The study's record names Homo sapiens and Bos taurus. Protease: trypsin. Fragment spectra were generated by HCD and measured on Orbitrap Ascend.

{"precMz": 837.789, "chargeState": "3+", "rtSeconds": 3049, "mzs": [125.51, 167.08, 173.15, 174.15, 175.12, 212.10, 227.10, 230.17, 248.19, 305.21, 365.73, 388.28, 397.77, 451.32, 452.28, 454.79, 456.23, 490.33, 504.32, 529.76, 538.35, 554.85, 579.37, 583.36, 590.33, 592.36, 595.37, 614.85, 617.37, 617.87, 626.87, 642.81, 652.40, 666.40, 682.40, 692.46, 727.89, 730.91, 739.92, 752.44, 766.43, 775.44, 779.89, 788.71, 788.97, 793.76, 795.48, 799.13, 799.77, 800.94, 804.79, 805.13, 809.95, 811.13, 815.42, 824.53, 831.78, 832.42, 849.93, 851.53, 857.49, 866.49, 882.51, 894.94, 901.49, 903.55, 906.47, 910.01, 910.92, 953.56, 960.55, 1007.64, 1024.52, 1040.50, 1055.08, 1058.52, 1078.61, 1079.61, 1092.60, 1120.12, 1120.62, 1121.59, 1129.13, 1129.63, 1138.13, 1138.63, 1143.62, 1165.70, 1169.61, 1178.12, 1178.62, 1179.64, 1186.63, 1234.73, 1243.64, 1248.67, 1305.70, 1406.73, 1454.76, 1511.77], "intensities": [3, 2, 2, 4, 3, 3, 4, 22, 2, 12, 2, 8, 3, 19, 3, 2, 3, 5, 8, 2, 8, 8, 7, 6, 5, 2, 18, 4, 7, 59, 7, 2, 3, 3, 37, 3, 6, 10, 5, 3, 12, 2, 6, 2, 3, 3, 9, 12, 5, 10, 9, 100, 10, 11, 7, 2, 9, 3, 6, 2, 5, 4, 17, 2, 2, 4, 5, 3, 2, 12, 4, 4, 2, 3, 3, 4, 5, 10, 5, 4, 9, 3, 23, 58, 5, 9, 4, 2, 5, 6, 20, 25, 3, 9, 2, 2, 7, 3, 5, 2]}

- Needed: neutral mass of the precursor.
  A neutral mass of 2510.345 Da follows from (m/z − 1.00728) × 3.

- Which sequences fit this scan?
  (tmtpro)-GK(tmtpro)GGVTGS(ph)PEASISGSK(tmtpro)
Probability: 0.99
Runners-up: nothing close

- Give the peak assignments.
  227.10 int PE | 305.21 tag ion | 397.77 b2^2 | 451.32 y1 | 454.79 b4^2 | 490.33 int K(tmtpro)G | 504.32 b5^2 | 538.35 y2 | 554.85 b6^2 | 583.36 b7^2 | 590.33 y9^2 | 595.37 y3 | 617.87 b8-98^2 | 666.40 b9-98^2 | 682.40 y4 | 730.91 b10-98^2 | 766.43 b11-98^2 | 795.48 y5 | 805.13 prec-98^3 | 809.95 b12-98^2 | 815.42 b11^2 | 831.78 prec-18^3 | 849.93 b12-18^2 | 866.49 b13-98^2 | 882.51 y6 | 906.47 b13-18^2 | 910.01 b14-98^2 | 953.56 y7 | 1007.64 b5 | 1165.70 b7 | 1179.64 y9 | 1234.73 b8-98 | 1248.67 y10-98 | 1406.73 y12-98